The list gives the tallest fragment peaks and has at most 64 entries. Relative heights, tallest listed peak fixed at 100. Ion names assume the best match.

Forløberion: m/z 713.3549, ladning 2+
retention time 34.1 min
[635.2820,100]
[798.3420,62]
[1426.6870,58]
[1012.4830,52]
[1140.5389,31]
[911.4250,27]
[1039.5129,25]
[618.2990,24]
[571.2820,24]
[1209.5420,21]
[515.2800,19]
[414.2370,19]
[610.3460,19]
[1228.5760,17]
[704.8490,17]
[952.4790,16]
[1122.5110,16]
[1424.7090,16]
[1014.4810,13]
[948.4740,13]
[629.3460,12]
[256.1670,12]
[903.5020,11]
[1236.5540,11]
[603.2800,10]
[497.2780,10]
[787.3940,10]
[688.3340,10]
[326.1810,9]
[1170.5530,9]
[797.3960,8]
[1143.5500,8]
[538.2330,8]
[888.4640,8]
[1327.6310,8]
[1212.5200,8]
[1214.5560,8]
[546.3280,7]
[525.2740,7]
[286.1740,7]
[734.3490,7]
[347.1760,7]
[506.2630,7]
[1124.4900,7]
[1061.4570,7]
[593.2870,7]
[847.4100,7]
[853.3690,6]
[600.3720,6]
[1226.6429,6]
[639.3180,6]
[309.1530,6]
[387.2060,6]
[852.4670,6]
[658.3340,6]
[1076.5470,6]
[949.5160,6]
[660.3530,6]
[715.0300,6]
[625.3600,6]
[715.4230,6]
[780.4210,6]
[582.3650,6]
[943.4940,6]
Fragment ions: 538.2330 = y4+, 635.2820 = y5+ +P, 798.3420 = y6+ +Y, 911.4250 = y7+ +L, 1012.4830 = y8+ +T, 1140.5389 = y9+ +Q, 286.1740 = b3+ +TAI, 414.2370 = b4+ +Q, 515.2800 = b5+ +T, 571.2820 = y5-CH4SO+, 734.3490 = y6-CH4SO+, 948.4740 = y8-CH4SO+, 1122.5110 = y9-H2O+, 618.2990 = y10-H2O++, 497.2780 = b5-H2O+, 610.3460 = b6-H2O+, 704.8490 = prec-NH3++, 506.2630 = int(QTLY)
Candidate sequences:
- TAIQTLYPM(ox)TDR, probability 0.99
PTMs: oxidation on M9; Formula: C61H100N16O21S; Share of listed intensity explained: 50%; Backbone bonds with an ion: 6 of 11; Protein's organism: Flavobacterium johnsoniae; Neutral mass: 1424.695 Da

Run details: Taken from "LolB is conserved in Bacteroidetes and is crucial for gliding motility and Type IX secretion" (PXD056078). The specimen is from Flavobacterium johnsoniae. The sample was digested using trypsin. MS used: timsTOF Pro.